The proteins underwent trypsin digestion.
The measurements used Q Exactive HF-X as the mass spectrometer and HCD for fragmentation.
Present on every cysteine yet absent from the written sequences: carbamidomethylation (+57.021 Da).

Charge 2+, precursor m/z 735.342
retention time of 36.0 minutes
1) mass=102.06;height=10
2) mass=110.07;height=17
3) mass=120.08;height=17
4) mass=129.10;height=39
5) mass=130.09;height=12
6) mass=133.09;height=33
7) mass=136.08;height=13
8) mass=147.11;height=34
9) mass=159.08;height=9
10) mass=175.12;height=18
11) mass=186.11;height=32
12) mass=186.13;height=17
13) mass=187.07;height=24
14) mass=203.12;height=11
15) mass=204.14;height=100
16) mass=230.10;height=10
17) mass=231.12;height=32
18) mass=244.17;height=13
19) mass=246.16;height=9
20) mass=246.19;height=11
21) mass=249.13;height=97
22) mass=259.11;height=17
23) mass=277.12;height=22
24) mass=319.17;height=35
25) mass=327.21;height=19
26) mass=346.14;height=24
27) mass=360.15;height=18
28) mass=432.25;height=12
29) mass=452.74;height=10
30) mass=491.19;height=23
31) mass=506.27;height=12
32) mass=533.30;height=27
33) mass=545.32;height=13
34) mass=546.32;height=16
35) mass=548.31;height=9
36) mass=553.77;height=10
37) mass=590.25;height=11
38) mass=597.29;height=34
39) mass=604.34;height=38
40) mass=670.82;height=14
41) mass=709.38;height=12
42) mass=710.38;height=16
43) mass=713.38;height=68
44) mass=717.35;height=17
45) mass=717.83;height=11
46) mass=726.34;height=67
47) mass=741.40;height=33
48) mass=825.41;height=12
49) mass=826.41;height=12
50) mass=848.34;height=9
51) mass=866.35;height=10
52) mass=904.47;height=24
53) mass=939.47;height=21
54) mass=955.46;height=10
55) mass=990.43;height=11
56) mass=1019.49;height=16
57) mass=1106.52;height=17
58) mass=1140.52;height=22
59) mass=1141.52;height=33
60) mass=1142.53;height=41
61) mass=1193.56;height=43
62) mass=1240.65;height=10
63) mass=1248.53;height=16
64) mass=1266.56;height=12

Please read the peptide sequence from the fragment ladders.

The precursor appears at m/z 735.342 with charge 2+; its neutral mass is 1468.669 Da.

Stepping through the y ions from the C-terminus, beginning from water plus a proton (19.018):
y1 147.11: +128.09 = K
y2 204.14: +57.03 = G
y3 319.17: +115.03 = D
y4 432.25: +113.08 = L/I
y5 533.30: +101.05 = T
y6 604.34: +71.04 = A
y7 741.40: +137.06 = H
y8 904.47: +163.07 = Y
y9 1019.49: +115.02 = D
y10 1106.52: +87.03 = S
y11 1193.56: +87.04 = S
Step from the last y ion to MH+: 276.12 = possibly E + F

b-ion series, N-terminus onward, starting at 1.007 (a proton):
b2 277.12: +276.11 = possibly E + F
b(n) 866.35: +589.23 = residues not identified by this step

Result: (276.11 Da)SSDYHATLDGK, incomplete where a mass is shown. Leu and Ile weigh the same, so both are written L.

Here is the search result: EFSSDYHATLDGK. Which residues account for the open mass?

- EF: calculated 276.111, observed 276.11
Whole peptide: calculated 1468.647 Da, measured 1468.669.

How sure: almost certain
Peak identities: 102.06: a1, 110.07: H immonium, 120.08: F immonium, 129.10: y1-H2O, 130.09: y1-NH3, 136.08: Y immonium, 147.11: y1, 186.13: y2-H2O, 204.14: y2, 249.13: a2, 259.11: b2-H2O, 277.12: b2, 319.17: y3, 346.14: b3-H2O, 432.25: y4, 452.74: y8^2, 533.30: y5, 553.77: y10^2, 597.29: y11^2, 604.34: y6, 670.82: y12^2, 726.34: precursor-H2O^2, 741.40: y7, 848.34: b7-H2O, 866.35: b7, 904.47: y8, 1019.49: y9, 1106.52: y10, 1193.56: y11, 1248.53: b11-H2O